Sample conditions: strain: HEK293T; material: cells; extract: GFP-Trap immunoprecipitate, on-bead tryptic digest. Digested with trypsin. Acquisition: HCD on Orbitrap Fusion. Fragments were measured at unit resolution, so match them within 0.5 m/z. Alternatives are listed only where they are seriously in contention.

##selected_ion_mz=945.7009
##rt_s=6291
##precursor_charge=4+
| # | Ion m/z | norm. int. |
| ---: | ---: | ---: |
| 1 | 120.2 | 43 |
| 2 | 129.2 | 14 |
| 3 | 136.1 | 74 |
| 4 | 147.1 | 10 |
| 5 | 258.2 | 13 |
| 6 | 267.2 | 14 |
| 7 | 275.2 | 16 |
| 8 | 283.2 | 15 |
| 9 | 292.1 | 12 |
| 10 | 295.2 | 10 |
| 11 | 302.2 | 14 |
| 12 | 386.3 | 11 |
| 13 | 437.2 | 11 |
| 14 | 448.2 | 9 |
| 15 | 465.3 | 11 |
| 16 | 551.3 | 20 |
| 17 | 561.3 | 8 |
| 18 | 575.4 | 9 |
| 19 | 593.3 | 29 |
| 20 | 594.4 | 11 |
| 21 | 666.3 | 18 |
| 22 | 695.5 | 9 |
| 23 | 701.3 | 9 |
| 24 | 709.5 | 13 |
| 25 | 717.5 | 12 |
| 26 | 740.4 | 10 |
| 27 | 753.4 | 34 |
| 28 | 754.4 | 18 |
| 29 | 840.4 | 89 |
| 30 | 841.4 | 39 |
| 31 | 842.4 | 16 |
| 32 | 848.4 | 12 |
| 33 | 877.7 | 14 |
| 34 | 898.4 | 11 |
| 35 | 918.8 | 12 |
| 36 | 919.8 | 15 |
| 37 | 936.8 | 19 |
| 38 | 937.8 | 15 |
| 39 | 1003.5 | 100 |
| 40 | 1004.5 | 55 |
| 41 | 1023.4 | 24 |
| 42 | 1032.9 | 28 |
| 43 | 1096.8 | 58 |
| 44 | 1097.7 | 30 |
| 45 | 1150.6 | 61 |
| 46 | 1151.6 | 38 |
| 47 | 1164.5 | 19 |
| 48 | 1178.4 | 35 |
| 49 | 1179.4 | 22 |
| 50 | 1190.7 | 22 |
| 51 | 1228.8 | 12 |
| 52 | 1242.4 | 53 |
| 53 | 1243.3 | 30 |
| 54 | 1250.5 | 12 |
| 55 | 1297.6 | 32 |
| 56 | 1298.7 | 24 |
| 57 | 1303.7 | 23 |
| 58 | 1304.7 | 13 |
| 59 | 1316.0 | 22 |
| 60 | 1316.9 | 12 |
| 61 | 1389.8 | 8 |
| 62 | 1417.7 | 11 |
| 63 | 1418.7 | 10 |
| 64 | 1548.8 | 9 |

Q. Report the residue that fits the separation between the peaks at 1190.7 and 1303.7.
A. Gap 113.0: leucine or isoleucine (L/I), residue mass 113.1.

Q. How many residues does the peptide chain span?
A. The peptide is 31 residues long.

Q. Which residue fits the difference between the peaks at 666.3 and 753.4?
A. Taking the difference yields 87.1, in agreement with serine (S), residue mass 87.0.

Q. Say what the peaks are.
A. y1 (147.1), y2 (275.2), y4 (551.3), y5 (666.3), y6 (753.4), y7 (840.4), y8 (1003.5), y9 (1150.6), y10 (1297.6), y22^3+ (918.8), b4 (448.2), b5 (561.3), b10 (1190.7), b11 (1303.7), b12 (1417.7), b12^2+ (709.5), b13 (1548.8), b18^2+ (1023.4), b19^2+ (1096.8), b20^2+ (1178.4), b21^2+ (1242.4), b22^2+ (1316.0), b22^3+ (877.7), y1-H2O (129.2), y2-NH3 (258.2), y3-H2O (386.3), b3-H2O (283.2), imm. F (120.2), imm. Y (136.1), y6 13C (754.4), y7 13C (841.4), y8 13C (1004.5), y9 13C (1151.6), y10 13C (1298.7), b11 13C (1304.7), b12 13C (1418.7)

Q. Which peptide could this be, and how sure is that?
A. VSNFLLSHEYLNMDKVPGFYQFFYSSDFEQK, firm, 99%

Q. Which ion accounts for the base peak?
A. Ion: y8. m/z: 1003.5. Corresponds to the last 8 residues (YSSDFEQK), charge 1+.

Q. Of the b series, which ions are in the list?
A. b4, b5, b10, b11, b12, b13, b18, b19, b20, b21 and b22.